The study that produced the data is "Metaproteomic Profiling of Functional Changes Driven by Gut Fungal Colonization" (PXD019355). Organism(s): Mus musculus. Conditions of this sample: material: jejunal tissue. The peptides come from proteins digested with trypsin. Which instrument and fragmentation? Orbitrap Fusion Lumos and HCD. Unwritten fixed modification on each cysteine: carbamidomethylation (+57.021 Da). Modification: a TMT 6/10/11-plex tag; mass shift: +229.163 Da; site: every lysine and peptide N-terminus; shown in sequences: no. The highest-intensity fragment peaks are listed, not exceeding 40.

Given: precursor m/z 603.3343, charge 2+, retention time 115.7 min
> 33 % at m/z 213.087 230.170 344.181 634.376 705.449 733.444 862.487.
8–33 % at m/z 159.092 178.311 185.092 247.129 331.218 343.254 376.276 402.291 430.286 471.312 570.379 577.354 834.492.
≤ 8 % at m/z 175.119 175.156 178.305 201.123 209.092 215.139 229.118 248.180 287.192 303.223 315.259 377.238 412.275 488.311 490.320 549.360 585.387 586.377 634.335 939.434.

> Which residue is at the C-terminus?
Leucine or isoleucine, L/I.

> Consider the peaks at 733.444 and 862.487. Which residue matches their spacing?
The gap is 129.043, which matches glutamate (E), residue mass 129.043.

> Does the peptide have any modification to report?
Nope.

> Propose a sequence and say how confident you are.
TVFGVEPDL [0.99]

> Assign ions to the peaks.
634.376 = b4; 230.170 = intact tag; 213.087 = internal-PD; 733.444 = b5; 344.181 = y3; 705.449 = a5; 862.487 = b6; 430.286 = b2; 577.354 = b3; 331.218 = b1; 185.092 = internal-PD-28; 247.129 = y2; 834.492 = a6; 402.291 = a2; 549.360 = a3; 229.118 = y2-18; 303.223 = a1; 412.275 = b2-18

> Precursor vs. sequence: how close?
theoretical_mz=603.3344; error=-0.2 ppm.